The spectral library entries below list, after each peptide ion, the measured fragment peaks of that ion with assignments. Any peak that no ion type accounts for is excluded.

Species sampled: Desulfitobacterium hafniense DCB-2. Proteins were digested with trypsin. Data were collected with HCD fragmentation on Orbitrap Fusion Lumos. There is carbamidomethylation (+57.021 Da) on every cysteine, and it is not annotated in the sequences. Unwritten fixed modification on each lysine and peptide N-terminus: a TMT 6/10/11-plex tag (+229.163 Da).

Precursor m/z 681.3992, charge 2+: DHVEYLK
110.072(100) imm(H)
136.076(7) imm(Y)
230.171(84) whole tag
317.204(40) a1
345.199(15) b1
376.278(27) y1
482.260(20) b2
553.330(11) a3
581.330(8) b3
710.371(15) b4
781.471(13) y4
845.440(10) a5
873.433(16) b5
880.539(13) y5
Certainty: firm

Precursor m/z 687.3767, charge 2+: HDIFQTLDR
110.072(29) imm(H)
120.081(16) imm(F)
158.093(10) y1-NH3
175.120(88) y1
201.124(8) internal-DI-CO
229.119(8) internal-DI
230.171(100) whole tag
273.120(17) y2-NH3
276.135(13) internal-FQ
290.147(6) y2
339.235(16) a1
367.231(16) b1
435.739(7) b5(2+)
482.259(72) b2
504.279(9) y4
567.348(8) a3
595.343(42) b3
742.411(33) b4
779.405(15) y6
870.469(20) b5
892.489(69) y7
953.506(9) b6-H2O
971.516(9) b6
1007.516(44) y8
Certainty: firm

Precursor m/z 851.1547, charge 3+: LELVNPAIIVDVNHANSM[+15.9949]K
110.072(15) imm(H)
141.103(3) internal-PA-CO
169.098(8) internal-PA
209.104(5) internal-HA
212.104(4) internal-NP
214.119(4) internal-VN
230.171(22) whole tag
252.110(5) internal-NH
282.182(6) internal-PAI
283.141(4) internal-NPA
315.261(4) a1
323.147(3) internal-NHA
328.188(3) internal-IVD
343.256(7) b1
376.277(11) y1
434.748(3) y6-CH4SO(2+)
444.304(4) a2
459.315(7) y2-CH4SO
466.747(3) y6(2+)
472.299(26) b2
546.347(11) y3-CH4SO
557.389(6) a3
585.384(33) b3
610.345(3) y3
656.457(4) a4
660.391(25) y4-CH4SO
684.452(40) b4
724.389(7) y4
731.428(31) y5-CH4SO
770.500(5) a5
795.427(7) y5
798.496(100) b5
868.487(12) y6-CH4SO
895.549(4) b6
932.485(3) y6
938.591(3) a7
949.557(4) b7-NH3
966.586(38) b7
982.531(10) y7-CH4SO
1046.530(3) y7
1051.675(4) a8
1079.670(20) b8
1081.598(4) y8-CH4SO
1192.754(7) b9
1196.626(9) y9-CH4SO
1260.625(2) y9
1295.694(7) y10-CH4SO
1406.850(5) b11
1408.780(4) y11-CH4SO
Certainty: firm

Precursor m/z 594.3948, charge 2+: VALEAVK
157.134(3) internal-AL-CO
185.129(4) internal-AL
201.088(1) internal-EA
230.171(100) whole tag
301.245(31) a1
314.172(6) internal-ALE
329.240(39) b1
372.282(6) a2
376.278(43) y1
385.210(4) internal-ALEA
400.278(35) b2
475.346(17) y2
485.368(5) a3
513.362(21) b3
546.384(24) y3
614.410(6) a4
642.405(36) b4
657.416(3) y4-H2O
675.427(17) y4
685.452(2) a5
713.443(28) b5
784.517(2) a6
788.511(14) y5
812.511(13) b6
859.549(33) y6
Certainty: firm

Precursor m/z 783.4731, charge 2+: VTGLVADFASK
120.081(3) imm(F)
230.171(100) whole tag
272.161(8) internal-TGL
301.245(26) a1
329.240(35) b1
376.278(20) y1
430.288(17) b2
463.310(29) y2
487.310(27) b3
534.347(19) y3
572.399(20) a4
600.394(37) b4
671.467(8) a5
681.416(37) y4
699.462(31) b5
770.500(11) b6
796.442(14) y5
867.480(24) y6
885.526(47) b7
966.548(16) y7
1004.601(6) a8
1032.595(10) b8
1079.629(4) y8
1103.633(12) b9
1136.652(12) y9
1190.666(5) b10
1237.701(29) y10
Certainty: firm